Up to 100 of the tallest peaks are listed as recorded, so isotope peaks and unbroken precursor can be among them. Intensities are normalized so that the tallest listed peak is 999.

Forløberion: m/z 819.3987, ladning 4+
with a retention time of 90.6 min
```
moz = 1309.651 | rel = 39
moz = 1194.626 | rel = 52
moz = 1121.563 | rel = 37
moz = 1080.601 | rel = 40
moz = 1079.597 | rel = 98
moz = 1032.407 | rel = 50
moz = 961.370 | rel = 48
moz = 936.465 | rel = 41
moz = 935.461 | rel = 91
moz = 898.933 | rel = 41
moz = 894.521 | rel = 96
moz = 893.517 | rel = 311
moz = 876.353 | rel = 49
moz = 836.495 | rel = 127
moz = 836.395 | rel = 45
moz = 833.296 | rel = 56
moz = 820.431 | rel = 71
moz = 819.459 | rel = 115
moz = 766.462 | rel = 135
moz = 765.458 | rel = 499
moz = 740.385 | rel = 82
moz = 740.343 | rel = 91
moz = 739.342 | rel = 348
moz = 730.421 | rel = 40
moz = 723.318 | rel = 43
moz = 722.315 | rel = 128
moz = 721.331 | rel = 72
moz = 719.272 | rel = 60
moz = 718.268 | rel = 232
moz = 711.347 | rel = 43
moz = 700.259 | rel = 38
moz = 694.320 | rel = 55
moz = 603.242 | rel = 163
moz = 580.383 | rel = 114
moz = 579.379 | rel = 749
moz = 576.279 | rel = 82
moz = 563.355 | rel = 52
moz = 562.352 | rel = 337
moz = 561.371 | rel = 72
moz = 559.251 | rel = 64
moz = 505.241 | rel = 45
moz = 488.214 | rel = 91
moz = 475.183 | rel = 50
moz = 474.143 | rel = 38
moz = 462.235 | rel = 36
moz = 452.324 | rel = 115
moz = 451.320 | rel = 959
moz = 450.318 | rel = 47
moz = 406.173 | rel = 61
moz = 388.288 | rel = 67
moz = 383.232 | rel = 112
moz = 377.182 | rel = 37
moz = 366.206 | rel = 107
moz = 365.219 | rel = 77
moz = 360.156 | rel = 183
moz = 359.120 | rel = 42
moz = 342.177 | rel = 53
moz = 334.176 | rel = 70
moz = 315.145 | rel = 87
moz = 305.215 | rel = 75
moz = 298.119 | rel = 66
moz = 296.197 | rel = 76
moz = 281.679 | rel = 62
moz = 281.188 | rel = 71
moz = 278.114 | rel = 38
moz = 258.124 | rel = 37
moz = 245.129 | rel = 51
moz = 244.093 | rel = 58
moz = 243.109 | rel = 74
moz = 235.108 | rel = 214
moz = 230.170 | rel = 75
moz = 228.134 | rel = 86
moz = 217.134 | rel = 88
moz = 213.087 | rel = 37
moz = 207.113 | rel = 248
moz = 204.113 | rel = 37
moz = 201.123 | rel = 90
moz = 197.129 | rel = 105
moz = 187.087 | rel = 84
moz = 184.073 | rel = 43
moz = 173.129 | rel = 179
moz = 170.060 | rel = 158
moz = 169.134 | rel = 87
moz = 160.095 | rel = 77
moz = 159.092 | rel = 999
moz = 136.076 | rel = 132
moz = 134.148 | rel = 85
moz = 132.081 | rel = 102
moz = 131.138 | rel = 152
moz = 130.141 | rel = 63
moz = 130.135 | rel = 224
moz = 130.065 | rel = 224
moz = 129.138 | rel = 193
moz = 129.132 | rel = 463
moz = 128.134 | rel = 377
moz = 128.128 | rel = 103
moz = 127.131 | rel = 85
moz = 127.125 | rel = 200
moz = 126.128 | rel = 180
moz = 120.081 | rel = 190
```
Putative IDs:
1) SFVQNYPVVSIEDPFDQDDWGAWQK[+304.2071]: 99%
PTMs: a TMTpro tag on K25; Formula: C145[13C]7H213N33[15N]2O46; Monoisotopic mass: 3273.5579 Da; Bond coverage: 17 of 24; Neutral mass: 3273.566 Da
Fragment ions: imm(W) at 159.092, y1 at 451.320, y2 at 579.379, y3 at 765.458, tag reporter at 129.132, tag reporter at 128.134, b6 at 739.342, y2-NH3 at 562.352, y5 at 893.517, a2 at 207.113, int(PFDQDD) at 718.268, tag reporter at 130.135, b2 at 235.108, tag reporter at 127.125, tag reporter at 129.138, imm(F) at 120.081, int(DPF) at 360.156, tag reporter at 126.128, int(SI-CO) at 173.129, int(PFDQD) at 603.242, tag reporter at 131.138, y3 M+1 at 766.462, imm(Y) at 136.076, b6-NH3 at 722.315, y4 at 836.495, y1 M+1 at 452.324, y2 M+1 at 580.383, y3²⁺ at 383.232, int(PV) at 197.129, tag reporter at 128.128, y6 at 1079.597, y5 M+1 at 894.521, int(PFDQ) at 488.214, b6 M+1 at 740.343, b8 at 935.461, int(SI) at 201.123, int(PF-CO) at 217.134, int(PV-CO) at 169.134, int(WQ) at 315.145, int(VQ) at 228.134, tag reporter at 134.148, tag reporter at 127.131, b5 at 576.279, imm(W) M+1 at 160.095, int(PVV) at 296.197, tag ion at 305.215, int(QN) at 243.109, b6-H2O at 721.331, y2-H2O at 561.371, b3 at 334.176, b5-NH3 at 559.251, tag reporter at 130.141, y2-NH3²⁺ at 281.679, int(QNY) at 406.173, int(PFDQDD) M+1 at 719.272, int(DQ) at 244.093, int(VQN) at 342.177, y7 at 1194.626, y2-NH3 M+1 at 563.355, int(PF) at 245.129, int(DPFD) at 475.183, b7 at 836.395, int(VQNY) at 505.241, a6 at 711.347, b6-NH3 M+1 at 723.318, int(DQD) at 359.120, y12²⁺ at 898.933, b8 M+1 at 936.465, y6 M+1 at 1080.601, y8 at 1309.651, int(DQDD) at 474.143, int(NY) at 278.114, int(AW) at 258.124, int(DP) at 213.087, b10 at 1121.563, b4 at 462.235

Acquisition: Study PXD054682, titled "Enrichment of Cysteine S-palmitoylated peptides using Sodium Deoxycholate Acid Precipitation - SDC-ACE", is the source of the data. The study covers Acyrthosiphon pisum and Mus musculus. Sample details: material: tissue membrane protein fraction (pooled TMT mix of six tissues); tmt channels: kidney, heart, brain, liver, brown adipose tissue, white adipose tissue (2 replicates each), tissue mixture; extract: SDC-ACE enriched de-palmitoylated peptides; method: TMTpro labelling, high pH RP fractionation, Orbitrap Exploris 480, HCD; fraction: high pH fraction 04. Protease used: trypsin. Fragmentation used: HCD.